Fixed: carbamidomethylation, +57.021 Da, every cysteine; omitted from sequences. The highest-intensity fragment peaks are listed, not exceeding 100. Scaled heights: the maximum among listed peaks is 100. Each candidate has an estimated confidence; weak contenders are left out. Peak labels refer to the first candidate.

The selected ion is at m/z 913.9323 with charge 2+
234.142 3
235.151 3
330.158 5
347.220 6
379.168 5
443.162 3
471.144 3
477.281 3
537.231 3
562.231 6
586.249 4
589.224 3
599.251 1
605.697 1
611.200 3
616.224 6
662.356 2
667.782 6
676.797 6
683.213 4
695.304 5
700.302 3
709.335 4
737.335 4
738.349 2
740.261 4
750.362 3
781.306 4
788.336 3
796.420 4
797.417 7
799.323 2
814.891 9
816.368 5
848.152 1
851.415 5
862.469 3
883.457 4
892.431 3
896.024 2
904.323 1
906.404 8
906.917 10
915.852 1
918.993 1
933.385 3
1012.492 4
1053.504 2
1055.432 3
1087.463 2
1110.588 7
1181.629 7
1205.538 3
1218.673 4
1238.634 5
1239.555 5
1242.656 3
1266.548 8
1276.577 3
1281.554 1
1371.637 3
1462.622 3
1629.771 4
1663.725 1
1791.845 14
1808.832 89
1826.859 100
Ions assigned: y2 +SK = 234.142 | y7 = 796.420 | y8 +S = 883.457 | y10 +VQ = 1110.588 | y11 +A = 1181.629 | y12 +G = 1238.634 | b5 = 589.224 | b8 +GAV = 816.368 | b4-NH3 = 443.162 | b8-NH3 = 799.323 | b14-H2O = 1462.622 | b16-NH3 = 1663.725 | prec = 1826.859
Rank 1: QAEMEGAVQSIQGELSK with a sodium ion in place of a proton (+21.982 Da) (unlocalised)
Posterior probability: 0.40

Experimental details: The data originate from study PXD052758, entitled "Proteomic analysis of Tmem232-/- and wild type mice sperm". The biological material was derived from Mus musculus. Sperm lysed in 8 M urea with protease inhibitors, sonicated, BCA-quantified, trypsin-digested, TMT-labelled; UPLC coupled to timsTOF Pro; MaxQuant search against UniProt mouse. Sample conditions: material: sperm from caudal epididymis; time: 8 weeks old; multiplexed genotypes: Tmem232 knockout and wild type. Digestion of the proteins employed trypsin. Acquired on timsTOF Pro. Peaks come from MaxQuant's processed lists, in which most multiply charged fragments are given as 1+.